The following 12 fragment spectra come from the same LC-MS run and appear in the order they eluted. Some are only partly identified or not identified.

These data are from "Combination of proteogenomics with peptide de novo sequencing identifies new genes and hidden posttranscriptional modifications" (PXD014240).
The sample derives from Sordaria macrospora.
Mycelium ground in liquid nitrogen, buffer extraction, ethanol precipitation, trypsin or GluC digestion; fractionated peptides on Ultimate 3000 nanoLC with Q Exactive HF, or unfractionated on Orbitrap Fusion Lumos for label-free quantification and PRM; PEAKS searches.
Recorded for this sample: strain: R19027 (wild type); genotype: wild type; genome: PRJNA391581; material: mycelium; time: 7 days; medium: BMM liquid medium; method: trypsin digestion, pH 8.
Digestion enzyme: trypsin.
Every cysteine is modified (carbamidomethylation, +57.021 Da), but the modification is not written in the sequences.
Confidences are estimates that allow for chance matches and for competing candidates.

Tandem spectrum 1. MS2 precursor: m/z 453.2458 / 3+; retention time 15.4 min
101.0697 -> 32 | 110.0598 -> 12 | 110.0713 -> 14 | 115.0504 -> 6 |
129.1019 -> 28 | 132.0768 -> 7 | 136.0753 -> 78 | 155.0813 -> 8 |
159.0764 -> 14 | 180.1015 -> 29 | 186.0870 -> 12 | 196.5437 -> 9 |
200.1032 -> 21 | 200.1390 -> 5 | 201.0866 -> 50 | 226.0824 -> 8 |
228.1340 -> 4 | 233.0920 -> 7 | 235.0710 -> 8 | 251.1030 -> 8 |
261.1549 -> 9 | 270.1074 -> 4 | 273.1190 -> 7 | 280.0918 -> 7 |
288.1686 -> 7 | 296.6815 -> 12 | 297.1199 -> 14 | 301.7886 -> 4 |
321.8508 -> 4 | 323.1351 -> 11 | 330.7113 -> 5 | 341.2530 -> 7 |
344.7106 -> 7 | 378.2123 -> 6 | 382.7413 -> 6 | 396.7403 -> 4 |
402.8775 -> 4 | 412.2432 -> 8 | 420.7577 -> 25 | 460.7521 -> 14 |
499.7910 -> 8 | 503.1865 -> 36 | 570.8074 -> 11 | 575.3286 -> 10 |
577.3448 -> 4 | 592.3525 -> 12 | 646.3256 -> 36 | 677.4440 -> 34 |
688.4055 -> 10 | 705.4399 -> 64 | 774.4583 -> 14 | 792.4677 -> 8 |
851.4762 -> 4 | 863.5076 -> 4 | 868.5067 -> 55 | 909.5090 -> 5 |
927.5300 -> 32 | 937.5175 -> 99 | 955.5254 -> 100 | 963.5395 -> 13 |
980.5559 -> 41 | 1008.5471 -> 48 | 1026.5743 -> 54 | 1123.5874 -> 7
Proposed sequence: KLVHNLYSANQA (prob. 0.99)
Elemental formula: C60H96N18O18
Peak labels:
101.0697 imm. Q
110.0713 imm. H
136.0753 imm. Y
159.0764 internal-SA
186.0870 internal-AN
200.1032 y2-H2O
200.1390 internal-NL-CO
201.0866 y2-NH3
228.1340 internal-NL
233.0920 internal-YS-H2O
251.1030 internal-YS
273.1190 internal-SAN
288.1686 b5-NH3²⁺
296.6815 b5²⁺
341.2530 b3
344.7106 b6-NH3²⁺
570.8074 b10²⁺
575.3286 b5-NH3
592.3525 b5
677.4440 a6
688.4055 b6-NH3
705.4399 b6
851.4762 b7-NH3
868.5067 b7
937.5175 b8-H2O
955.5254 b8
1008.5471 b9-H2O
1026.5743 b9
1123.5874 b10-NH3

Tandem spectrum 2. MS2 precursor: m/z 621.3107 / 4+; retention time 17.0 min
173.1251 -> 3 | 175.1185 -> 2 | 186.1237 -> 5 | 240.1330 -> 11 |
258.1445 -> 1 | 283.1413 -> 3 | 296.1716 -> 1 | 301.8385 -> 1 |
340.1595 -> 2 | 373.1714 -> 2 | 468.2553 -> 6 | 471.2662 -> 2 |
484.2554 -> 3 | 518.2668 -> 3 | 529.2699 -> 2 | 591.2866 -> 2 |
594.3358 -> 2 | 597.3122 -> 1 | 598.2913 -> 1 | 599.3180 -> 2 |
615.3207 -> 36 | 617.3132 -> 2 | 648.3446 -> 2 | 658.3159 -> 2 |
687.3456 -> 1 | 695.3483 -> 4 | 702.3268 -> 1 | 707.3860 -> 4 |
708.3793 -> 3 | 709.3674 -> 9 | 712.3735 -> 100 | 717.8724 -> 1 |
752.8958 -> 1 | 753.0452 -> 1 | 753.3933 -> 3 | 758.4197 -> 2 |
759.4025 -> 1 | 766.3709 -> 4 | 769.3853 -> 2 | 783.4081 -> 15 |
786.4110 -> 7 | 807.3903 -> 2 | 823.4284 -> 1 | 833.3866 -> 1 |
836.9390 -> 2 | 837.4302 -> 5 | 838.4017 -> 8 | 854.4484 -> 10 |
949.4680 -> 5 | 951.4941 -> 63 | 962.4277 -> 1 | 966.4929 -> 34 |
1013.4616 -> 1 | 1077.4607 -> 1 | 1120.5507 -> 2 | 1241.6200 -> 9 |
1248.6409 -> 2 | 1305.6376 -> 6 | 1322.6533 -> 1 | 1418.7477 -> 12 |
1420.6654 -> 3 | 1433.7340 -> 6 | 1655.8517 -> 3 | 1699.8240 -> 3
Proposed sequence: KEDGTRVPT(+79.97)PGQGKPAAPPTQNR (prob. 0.98)
Elemental formula: C101H169N34O37P
Peak labels:
175.1185 y1
186.1237 internal-GK
240.1330 b2-H2O
258.1445 b2
283.1413 internal-PGQ
340.1595 internal-PGQG
373.1714 b3
468.2553 internal-PGQGK
518.2668 y4
597.3122 y5-H2O
598.2913 y5-NH3
615.3207 y5
687.3456 b6
695.3483 y6-NH3
702.3268 b13²⁺
712.3735 y6
758.4197 a7
766.3709 b14²⁺
769.3853 b7-NH3
783.4081 y7
786.4110 b7
836.9390 b17-H3PO4²⁺
837.4302 y8-NH3
854.4484 y8
951.4941 y9
966.4929 b9-H3PO4
1241.6200 parent²⁺
1248.6409 b12-H3PO4
1305.6376 b13-H3PO4
1418.7477 y14
1433.7340 b14-H3PO4
1699.8240 b16

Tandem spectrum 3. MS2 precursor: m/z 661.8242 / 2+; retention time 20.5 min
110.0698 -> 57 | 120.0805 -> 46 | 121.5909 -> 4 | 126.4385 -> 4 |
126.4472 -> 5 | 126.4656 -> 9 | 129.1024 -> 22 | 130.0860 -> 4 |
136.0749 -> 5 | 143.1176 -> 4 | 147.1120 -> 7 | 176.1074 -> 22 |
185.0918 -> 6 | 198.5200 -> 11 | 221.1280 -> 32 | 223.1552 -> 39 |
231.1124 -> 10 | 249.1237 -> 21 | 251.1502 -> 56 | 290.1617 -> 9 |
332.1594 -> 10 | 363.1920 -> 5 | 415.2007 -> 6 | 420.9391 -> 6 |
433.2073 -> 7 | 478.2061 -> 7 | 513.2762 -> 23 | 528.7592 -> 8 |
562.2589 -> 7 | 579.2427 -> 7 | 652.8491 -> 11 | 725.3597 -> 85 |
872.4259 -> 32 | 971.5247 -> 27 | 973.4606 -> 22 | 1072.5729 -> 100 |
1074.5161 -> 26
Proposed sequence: FTTTFPDHQTK (prob. 0.99)
Elemental formula: C60H87N15O19
Peak labels:
110.0698 imm. H
120.0805 imm. F
129.1024 y1-H2O
130.0860 y1-NH3
147.1120 y1
221.1280 a2
231.1124 b2-H2O
249.1237 b2
332.1594 b3-H2O
433.2073 b4-H2O
478.2061 internal-PDHQ
513.2762 y4
528.7592 y9-H2O²⁺
725.3597 y6
872.4259 y7
973.4606 y8
1074.5161 y9

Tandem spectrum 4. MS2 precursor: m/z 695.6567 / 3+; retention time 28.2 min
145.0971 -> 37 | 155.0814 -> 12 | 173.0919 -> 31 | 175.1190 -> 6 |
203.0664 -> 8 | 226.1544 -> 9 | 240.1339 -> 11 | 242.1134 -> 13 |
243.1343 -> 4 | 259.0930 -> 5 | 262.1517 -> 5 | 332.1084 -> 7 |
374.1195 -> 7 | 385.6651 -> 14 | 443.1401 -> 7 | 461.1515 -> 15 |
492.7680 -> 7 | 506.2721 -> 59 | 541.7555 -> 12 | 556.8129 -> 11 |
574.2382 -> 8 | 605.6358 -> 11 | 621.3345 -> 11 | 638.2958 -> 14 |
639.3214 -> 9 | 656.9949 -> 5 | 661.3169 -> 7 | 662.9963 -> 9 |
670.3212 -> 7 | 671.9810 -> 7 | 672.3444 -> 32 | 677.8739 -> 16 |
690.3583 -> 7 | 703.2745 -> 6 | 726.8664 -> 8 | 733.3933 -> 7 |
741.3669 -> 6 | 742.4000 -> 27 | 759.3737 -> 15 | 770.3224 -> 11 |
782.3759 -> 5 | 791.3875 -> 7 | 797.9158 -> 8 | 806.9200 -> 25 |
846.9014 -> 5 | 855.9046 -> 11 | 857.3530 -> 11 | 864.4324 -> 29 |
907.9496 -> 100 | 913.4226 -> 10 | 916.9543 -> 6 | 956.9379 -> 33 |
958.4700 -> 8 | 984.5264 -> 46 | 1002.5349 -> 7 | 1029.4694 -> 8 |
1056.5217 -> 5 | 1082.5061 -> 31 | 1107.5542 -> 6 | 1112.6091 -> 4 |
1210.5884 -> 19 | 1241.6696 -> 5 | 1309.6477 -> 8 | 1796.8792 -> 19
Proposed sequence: ATSDEEIEKPKSPS(+79.97)PFSR (prob. 0.95)
Elemental formula: C86H138N23O35P
Peak labels:
145.0971 a2
155.0814 b2-H2O
173.0919 b2
175.1190 y1
203.0664 internal-SD
226.1544 internal-KP
242.1134 b3-H2O
243.1343 internal-EI
259.0930 internal-EE
262.1517 y2
332.1084 internal-SDE
374.1195 internal-DEE
385.6651 y6²⁺
461.1515 internal-SDEE
492.7680 y9-H3PO4²⁺
506.2721 y4
541.7555 y9²⁺
556.8129 y10-H3PO4²⁺
621.3345 y11-H3PO4²⁺
638.2958 y16³⁺
661.3169 y11-H2O²⁺
662.9963 parent-H3PO4³⁺
670.3212 y11²⁺
671.9810 y17³⁺
672.3444 y6-H3PO4
677.8739 y12-H3PO4²⁺
726.8664 y12²⁺
742.4000 y13-H3PO4²⁺
759.3737 y7-H3PO4
770.3224 y6
782.3759 y13-H2O²⁺
791.3875 y13²⁺
806.9200 y14-H3PO4²⁺
846.9014 y14-H2O²⁺
855.9046 y14²⁺
857.3530 y7
864.4324 y15-H3PO4²⁺
907.9496 y16-H3PO4²⁺
913.4226 y15²⁺
956.9379 y16²⁺
958.4700 y17-H3PO4²⁺
984.5264 y9-H3PO4
1082.5061 y9
1210.5884 y10
1241.6696 y11-H3PO4

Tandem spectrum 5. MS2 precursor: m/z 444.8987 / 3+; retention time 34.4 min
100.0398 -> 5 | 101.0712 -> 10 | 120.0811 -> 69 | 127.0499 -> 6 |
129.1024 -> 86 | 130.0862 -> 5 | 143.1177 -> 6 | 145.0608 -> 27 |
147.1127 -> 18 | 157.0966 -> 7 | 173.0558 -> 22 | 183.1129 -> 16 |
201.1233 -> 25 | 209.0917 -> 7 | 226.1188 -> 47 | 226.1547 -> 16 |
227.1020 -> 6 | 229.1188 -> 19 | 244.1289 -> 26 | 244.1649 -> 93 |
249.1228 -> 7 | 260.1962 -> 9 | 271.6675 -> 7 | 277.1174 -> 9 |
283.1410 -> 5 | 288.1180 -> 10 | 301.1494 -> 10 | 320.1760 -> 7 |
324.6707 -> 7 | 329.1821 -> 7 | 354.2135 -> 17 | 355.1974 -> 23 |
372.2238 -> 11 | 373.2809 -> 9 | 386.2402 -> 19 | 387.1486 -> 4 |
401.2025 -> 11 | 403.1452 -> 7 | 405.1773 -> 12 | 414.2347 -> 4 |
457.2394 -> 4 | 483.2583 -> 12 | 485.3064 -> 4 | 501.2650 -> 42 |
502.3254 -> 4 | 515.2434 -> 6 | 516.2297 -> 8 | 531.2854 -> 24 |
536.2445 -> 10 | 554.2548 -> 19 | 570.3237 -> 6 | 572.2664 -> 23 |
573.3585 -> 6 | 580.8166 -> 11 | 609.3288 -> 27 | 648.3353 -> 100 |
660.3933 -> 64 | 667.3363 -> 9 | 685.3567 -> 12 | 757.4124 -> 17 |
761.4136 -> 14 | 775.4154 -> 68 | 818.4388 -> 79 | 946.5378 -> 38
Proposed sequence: N(+0.98)GVDKGIFEQPK (prob. 0.99)
Elemental formula: C59H93N15O20
Peak labels:
101.0712 imm. Q
120.0811 imm. F
129.1024 y1-H2O
130.0862 y1-NH3
145.0608 a2
147.1127 y1
157.0966 internal-GV
173.0558 b2
226.1188 internal-QP
226.1547 y2-H2O
244.1289 a3
244.1649 y2
249.1228 b5-H2O²⁺
277.1174 internal-FE
301.1494 internal-DKG
324.6707 y5²⁺
354.2135 y3-H2O
355.1974 y3-NH3
372.2238 y3
387.1486 b4
405.1773 internal-FEQ
414.2347 internal-DKGI
483.2583 y4-H2O
501.2650 y4
515.2434 b5
531.2854 y9²⁺
554.2548 b6-H2O
572.2664 b6
580.8166 y10²⁺
609.3288 y11²⁺
648.3353 y5
667.3363 b7-H2O
685.3567 b7
761.4136 y6
818.4388 y7
946.5378 y8

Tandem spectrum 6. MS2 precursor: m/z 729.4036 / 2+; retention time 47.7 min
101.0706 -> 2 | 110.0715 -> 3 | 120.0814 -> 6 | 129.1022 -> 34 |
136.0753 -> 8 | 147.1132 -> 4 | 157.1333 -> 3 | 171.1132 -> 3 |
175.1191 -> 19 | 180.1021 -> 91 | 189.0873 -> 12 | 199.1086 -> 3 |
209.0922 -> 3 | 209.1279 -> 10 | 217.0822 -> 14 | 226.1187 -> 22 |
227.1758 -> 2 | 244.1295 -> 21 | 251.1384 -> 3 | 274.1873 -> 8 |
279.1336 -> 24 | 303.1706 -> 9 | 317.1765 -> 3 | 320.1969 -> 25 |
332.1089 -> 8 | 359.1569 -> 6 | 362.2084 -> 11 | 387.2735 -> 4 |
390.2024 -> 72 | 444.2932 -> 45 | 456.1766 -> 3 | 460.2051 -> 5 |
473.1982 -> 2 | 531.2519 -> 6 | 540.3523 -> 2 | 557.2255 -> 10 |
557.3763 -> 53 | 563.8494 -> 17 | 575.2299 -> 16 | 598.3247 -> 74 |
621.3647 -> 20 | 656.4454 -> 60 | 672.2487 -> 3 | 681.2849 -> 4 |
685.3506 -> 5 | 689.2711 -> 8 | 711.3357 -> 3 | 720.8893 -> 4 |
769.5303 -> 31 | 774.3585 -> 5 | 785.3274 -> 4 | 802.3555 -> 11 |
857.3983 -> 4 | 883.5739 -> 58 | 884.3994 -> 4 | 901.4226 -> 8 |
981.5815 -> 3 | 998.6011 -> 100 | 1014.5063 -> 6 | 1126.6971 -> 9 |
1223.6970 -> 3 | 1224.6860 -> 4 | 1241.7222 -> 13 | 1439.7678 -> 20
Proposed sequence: SEDKDNLVIGLVR (prob. 0.99)
Elemental formula: C62H108N18O22
Peak labels:
171.1132 internal-IG
175.1191 y1
189.0873 a2
217.0822 b2
244.1295 internal-DK
274.1873 y2
332.1089 b3
359.1569 internal-DKD
387.2735 y3
444.2932 y4
460.2051 b4
473.1982 internal-DKDN
540.3523 y5-NH3
557.2255 b5-H2O
557.3763 y5
563.8494 y10²⁺
575.2299 b5
621.3647 y11²⁺
656.4454 y6
672.2487 b6-NH3
689.2711 b6
720.8893 parent-NH3²⁺
769.5303 y7
774.3585 a7
785.3274 b7-NH3
802.3555 b7
883.5739 y8
884.3994 b8-NH3
901.4226 b8
981.5815 y9-NH3
998.6011 y9
1014.5063 b9
1126.6971 y10
1224.6860 y11-NH3
1241.7222 y11

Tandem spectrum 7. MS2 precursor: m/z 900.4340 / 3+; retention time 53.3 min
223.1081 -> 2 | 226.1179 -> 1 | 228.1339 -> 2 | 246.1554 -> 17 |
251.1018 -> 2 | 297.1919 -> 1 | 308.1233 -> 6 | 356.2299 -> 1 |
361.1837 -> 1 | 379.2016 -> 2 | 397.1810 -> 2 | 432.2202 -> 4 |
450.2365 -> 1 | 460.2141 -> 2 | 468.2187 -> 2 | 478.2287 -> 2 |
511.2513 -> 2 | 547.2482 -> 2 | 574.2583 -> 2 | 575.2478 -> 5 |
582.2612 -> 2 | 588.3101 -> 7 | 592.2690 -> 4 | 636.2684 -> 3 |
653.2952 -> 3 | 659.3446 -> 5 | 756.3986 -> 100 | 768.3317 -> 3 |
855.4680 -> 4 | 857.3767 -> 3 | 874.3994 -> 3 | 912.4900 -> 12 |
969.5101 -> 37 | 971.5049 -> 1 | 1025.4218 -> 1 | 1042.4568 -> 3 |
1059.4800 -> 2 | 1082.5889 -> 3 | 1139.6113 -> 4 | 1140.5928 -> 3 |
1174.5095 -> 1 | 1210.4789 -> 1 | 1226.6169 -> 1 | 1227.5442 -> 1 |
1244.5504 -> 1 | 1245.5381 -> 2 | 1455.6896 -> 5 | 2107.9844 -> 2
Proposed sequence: SYGVANPNANAN(+0.98)ANGGSGLGGVPAGVADAR (prob. 0.60); else SYGVANPNANANAN(+0.98)GGSGLGGVPAGVADAR (prob. 0.15); else SYGVANPNANANANGGSGLGGVPAGVADAR picked at isotope +1 (prob. 0.05); else SYGVANPNAN(+0.98)ANANGGSGLGGVPAGVADAR (prob. 0.05)
A deamidated peptide is hard to tell from a heavier isotope of the unmodified one.
Peak labels for the leading candidate:
223.1081 a2
226.1179 internal-PAG
228.1339 internal-GVA
246.1554 y2
251.1018 b2
308.1233 b3
361.1837 y3
397.1810 internal-ANPN
432.2202 y4
450.2365 a5
460.2141 b5-H2O
468.2187 internal-PNANA
478.2287 b5
511.2513 internal-PAGVAD
574.2583 b6-H2O
575.2478 b6-NH3
588.3101 y6
592.2690 b6
659.3446 y7
756.3986 y8
855.4680 y9
857.3767 b9-NH3
874.3994 b9
912.4900 y10
969.5101 y11
1042.4568 b11-NH3
1059.4800 b11
1082.5889 y12
1139.6113 y13
1174.5095 b12
1227.5442 b13-H2O
1245.5381 b13
2107.9844 y24

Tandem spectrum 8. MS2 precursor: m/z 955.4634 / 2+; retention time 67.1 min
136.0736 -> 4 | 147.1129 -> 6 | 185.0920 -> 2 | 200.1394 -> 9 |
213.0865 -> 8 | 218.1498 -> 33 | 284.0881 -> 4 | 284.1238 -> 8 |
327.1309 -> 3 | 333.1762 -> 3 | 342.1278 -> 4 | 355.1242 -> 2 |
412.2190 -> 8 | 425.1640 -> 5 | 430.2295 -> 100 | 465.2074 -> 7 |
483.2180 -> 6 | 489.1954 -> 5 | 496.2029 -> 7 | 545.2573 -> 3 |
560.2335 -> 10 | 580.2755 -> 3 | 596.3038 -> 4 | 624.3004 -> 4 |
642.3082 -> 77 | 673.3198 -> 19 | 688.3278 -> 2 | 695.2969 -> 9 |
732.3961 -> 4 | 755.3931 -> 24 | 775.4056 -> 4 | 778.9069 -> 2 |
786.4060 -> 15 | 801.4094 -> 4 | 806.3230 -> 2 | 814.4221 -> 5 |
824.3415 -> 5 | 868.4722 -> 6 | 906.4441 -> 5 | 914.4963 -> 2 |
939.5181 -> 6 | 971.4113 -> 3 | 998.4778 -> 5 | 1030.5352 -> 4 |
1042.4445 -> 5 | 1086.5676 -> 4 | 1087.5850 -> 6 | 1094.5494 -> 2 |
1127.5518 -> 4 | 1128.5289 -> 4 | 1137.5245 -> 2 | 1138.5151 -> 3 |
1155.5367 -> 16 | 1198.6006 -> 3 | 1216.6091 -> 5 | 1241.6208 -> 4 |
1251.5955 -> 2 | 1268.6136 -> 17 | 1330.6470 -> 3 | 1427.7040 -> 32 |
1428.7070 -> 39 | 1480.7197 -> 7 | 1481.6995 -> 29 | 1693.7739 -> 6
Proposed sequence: (-18.01)-EGDAKPDEFAIIPDPDAK (prob. 0.75)
Peak labels:
147.1129 y1
185.0920 internal-PD-CO
200.1394 y2-H2O
213.0865 internal-PD
218.1498 y2
284.0881 b3
284.1238 internal-PDA
327.1309 a4
333.1762 y3
342.1278 internal-PDE
355.1242 b4
412.2190 y4-H2O
425.1640 internal-PDPD
430.2295 y4
465.2074 b5-H2O
483.2180 b5
489.1954 internal-PDEF
496.2029 internal-PDPDA
545.2573 y5
560.2335 internal-PDEFA
580.2755 b6
624.3004 y6-H2O
642.3082 y6
673.3198 internal-PDEFAI
695.2969 b7
755.3931 y7
806.3230 b8-H2O
824.3415 b8
868.4722 y8
939.5181 y9
971.4113 b9
1042.4445 b10
1137.5245 b11-H2O
1138.5151 b11-NH3
1155.5367 b11
1198.6006 y11-NH3
1251.5955 b12-NH3
1268.6136 b12
1330.6470 y12
1427.7040 y13
1428.7070 y13 13C

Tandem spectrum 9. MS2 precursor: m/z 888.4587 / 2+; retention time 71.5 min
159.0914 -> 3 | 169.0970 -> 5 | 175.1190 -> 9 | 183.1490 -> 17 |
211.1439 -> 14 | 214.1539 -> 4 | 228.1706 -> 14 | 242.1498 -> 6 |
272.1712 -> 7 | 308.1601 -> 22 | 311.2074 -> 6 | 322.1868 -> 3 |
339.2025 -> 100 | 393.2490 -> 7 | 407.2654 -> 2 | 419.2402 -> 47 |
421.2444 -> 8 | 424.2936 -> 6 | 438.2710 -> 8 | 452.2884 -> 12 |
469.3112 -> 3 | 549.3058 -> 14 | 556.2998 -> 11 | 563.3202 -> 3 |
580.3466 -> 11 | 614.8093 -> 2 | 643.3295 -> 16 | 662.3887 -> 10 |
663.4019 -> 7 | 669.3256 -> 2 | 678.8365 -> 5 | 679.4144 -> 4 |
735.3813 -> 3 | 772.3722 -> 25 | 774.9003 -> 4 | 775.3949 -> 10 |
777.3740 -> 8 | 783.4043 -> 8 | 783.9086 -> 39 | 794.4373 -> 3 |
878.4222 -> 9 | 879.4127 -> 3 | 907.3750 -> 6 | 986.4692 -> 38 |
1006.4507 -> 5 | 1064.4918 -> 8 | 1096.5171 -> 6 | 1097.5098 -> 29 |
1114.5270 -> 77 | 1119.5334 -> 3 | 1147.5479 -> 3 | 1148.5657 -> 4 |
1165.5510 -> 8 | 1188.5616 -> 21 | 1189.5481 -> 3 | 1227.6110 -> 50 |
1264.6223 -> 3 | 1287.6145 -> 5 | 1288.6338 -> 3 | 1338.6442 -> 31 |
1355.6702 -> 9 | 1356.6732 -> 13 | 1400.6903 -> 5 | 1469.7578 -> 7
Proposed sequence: (-18.01)-EVPLQIQVDESHPFR (prob. 0.75)
Peak labels:
175.1190 y1
183.1490 internal-PL-CO
211.1439 internal-PL
214.1539 internal-LQ-CO
242.1498 internal-LQ
308.1601 b3
322.1868 y2
339.2025 internal-PLQ
393.2490 a4
419.2402 y3
421.2444 b4
438.2710 internal-VPLQ
452.2884 internal-PLQI
549.3058 b5
556.2998 y4
580.3466 internal-PLQIQ
643.3295 y5
662.3887 b6
679.4144 internal-PLQIQV
772.3722 y6
774.9003 y13-NH3²⁺
783.4043 y13²⁺
986.4692 y8
1096.5171 y9-H2O
1097.5098 y9-NH3
1114.5270 y9
1227.6110 y10
1338.6442 y11-NH3
1355.6702 y11
1356.6732 y11 13C

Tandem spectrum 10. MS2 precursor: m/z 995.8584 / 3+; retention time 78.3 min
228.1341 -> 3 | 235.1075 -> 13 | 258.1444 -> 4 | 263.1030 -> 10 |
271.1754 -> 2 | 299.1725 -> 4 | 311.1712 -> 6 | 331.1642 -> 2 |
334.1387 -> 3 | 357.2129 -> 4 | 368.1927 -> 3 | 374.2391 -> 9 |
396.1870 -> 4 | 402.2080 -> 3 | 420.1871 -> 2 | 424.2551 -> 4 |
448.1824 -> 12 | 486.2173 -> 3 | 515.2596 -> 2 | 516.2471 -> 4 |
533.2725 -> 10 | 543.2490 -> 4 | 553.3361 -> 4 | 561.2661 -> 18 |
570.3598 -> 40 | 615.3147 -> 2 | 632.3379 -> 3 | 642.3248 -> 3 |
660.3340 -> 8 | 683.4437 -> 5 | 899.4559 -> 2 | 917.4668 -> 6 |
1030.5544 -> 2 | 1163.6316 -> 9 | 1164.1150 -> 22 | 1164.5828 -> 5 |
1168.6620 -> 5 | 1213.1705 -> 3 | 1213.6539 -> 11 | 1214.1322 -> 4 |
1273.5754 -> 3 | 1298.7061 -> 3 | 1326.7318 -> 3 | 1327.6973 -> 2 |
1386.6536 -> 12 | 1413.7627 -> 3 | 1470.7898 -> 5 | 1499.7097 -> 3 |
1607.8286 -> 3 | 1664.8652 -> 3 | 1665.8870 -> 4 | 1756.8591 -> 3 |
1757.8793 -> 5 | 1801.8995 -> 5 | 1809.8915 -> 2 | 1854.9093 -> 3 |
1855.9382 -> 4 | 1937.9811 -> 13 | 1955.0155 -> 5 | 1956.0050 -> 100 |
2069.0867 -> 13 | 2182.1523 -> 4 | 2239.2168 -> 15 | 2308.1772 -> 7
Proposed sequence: DFAGGLVSGLIPGHGHGSGTGGSGGGLLPVNLK (prob. 0.99)
Elemental formula: C131H209N39O41
Peak labels:
228.1341 internal-NL
235.1075 a2
258.1444 internal-SGL
263.1030 b2
299.1725 internal-AGGL
311.1712 internal-PVN
334.1387 b3
357.2129 y3-NH3
374.2391 y3
420.1871 a5
424.2551 internal-LPVN
448.1824 b5
486.2173 internal-PGHGH
533.2725 a6
543.2490 b6-H2O
553.3361 y5-NH3
561.2661 b6
570.3598 y5
632.3379 a7
642.3248 b7-H2O
660.3340 b7
683.4437 y6
899.4559 b10-H2O
917.4668 b10
1030.5544 b11
1168.6620 y13
1326.7318 y15
1413.7627 y16
1470.7898 y17
1607.8286 y18
1664.8652 y19
1937.9811 y22-H2O
1956.0050 y22
2069.0867 y23
2182.1523 y24
2239.2168 y25

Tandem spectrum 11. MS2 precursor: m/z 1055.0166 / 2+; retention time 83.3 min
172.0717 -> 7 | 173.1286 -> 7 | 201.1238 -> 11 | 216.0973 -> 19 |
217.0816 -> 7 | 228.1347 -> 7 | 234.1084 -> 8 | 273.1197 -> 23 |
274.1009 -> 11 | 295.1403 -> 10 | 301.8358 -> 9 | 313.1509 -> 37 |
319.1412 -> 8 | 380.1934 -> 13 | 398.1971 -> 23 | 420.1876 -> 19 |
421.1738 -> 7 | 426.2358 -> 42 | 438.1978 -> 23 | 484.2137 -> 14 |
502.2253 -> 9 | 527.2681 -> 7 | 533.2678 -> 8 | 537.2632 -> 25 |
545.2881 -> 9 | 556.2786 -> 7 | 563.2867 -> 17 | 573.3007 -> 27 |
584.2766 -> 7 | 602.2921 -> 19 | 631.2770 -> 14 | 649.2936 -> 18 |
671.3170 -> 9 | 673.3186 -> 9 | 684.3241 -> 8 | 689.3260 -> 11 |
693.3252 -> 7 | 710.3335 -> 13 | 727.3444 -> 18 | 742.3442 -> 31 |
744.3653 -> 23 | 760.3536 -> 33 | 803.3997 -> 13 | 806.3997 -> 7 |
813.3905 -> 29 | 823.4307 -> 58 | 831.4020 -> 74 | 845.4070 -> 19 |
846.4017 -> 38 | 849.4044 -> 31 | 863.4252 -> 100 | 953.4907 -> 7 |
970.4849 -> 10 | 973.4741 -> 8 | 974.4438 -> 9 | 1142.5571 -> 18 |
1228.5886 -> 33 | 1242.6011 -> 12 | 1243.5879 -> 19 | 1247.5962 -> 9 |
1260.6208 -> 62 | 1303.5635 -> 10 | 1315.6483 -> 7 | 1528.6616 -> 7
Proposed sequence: SLFGGTGSAAPATQPTNLFGNT (prob. 0.90)
Elemental formula: C92H141N25O32
Peak labels:
172.0717 internal-GN
173.1286 a2
201.1238 b2
216.0973 y2-H2O
217.0816 y2-NH3
228.1347 internal-NL
234.1084 y2
273.1197 y3-H2O
274.1009 y3-NH3
295.1403 internal-PTN-H2O
313.1509 internal-PTN
319.1412 internal-FGN
420.1876 y4-H2O
421.1738 y4-NH3
426.2358 internal-PTNL
438.1978 y4
533.2678 y5-H2O
563.2867 b6
573.3007 internal-PTNLF
602.2921 b7-H2O
689.3260 b8-H2O
831.4020 b10-H2O
845.4070 y8-H2O
846.4017 y8-NH3
849.4044 b10
863.4252 y8
973.4741 y9-H2O
1228.5886 b14-H2O
1242.6011 y12-H2O
1243.5879 y12-NH3
1260.6208 y12

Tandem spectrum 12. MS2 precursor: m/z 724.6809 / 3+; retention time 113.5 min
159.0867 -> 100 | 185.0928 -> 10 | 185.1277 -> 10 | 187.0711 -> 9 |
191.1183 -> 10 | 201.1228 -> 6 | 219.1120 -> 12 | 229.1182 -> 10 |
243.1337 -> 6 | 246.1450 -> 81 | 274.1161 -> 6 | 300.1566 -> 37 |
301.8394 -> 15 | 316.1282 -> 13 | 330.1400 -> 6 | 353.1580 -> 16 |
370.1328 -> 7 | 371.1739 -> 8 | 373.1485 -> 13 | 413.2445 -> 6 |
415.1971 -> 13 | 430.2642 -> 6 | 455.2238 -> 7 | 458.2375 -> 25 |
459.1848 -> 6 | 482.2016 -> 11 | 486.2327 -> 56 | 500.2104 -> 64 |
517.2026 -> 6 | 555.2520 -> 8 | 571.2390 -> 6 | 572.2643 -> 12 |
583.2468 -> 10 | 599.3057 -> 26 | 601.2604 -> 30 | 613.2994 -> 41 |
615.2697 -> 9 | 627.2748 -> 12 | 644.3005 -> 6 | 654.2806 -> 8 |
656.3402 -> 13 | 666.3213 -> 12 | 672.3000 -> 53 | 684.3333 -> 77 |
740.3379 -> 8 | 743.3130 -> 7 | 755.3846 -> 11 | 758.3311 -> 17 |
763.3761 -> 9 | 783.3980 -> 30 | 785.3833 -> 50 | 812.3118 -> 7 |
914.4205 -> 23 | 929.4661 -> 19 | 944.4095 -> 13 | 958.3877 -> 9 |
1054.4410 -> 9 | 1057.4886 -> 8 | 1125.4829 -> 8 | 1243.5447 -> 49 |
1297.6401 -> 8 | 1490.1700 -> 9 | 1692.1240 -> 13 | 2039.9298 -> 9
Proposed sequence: ADLWDAIESGNAPSWELAVQ (prob. 0.99)
Elemental formula: C97H142N24O33
Peak labels:
187.0711 b2
229.1182 y2-NH3
246.1450 y2
300.1566 b3
330.1400 internal-SGNA
373.1485 internal-WDA
413.2445 y4-NH3
415.1971 internal-DLW
430.2642 y4
458.2375 a4
486.2327 b4
500.2104 internal-PSWE
583.2468 b5-H2O
601.2604 b5
613.2994 internal-PSWEL
644.3005 a6
654.2806 b6-H2O
672.3000 b6
684.3333 internal-PSWELA
785.3833 b7
914.4205 b8
929.4661 y8
1243.5447 b12